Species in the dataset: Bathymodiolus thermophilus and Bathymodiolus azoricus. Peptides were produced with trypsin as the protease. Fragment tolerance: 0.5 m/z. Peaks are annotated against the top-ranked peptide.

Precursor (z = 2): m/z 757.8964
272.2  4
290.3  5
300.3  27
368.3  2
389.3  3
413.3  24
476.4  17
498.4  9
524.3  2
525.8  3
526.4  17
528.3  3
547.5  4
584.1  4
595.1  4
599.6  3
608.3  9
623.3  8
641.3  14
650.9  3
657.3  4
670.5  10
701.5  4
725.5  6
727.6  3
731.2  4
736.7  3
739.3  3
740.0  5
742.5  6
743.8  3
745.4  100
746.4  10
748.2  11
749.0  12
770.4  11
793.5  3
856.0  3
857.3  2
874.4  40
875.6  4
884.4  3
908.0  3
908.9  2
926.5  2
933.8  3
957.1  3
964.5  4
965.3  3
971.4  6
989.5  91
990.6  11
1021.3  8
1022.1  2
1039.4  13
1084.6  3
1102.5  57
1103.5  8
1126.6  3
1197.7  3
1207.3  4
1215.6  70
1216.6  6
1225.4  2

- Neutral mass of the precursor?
  Result 1513.778 Da; calc: (m/z − 1.00728) × 2.

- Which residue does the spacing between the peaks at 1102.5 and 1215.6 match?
  Peak-to-peak difference 113.1; matches leucine or isoleucine (L/I), residue mass 113.1.

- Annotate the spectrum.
  y7 745.4
y9 989.5
y11 1215.6
y10 1102.5
y8 874.4
b2 300.3
b3 413.3
b4 526.4
y4 476.4
b5 641.3
b9 1039.4
p-H2O++ 749.0
y9 iso1 990.6
b6 770.4
y7 iso1 746.4
y11++ 608.3
a4 498.4
y10 iso1 1103.5
b5-H2O 623.3
y9-H2O 971.4
y11 iso1 1216.6
y12++ 701.5
y8 iso1 875.6
b10 1126.6
y10-H2O 1084.6
y3 389.3

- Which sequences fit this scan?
  IWLLDEPTASVDR (99%)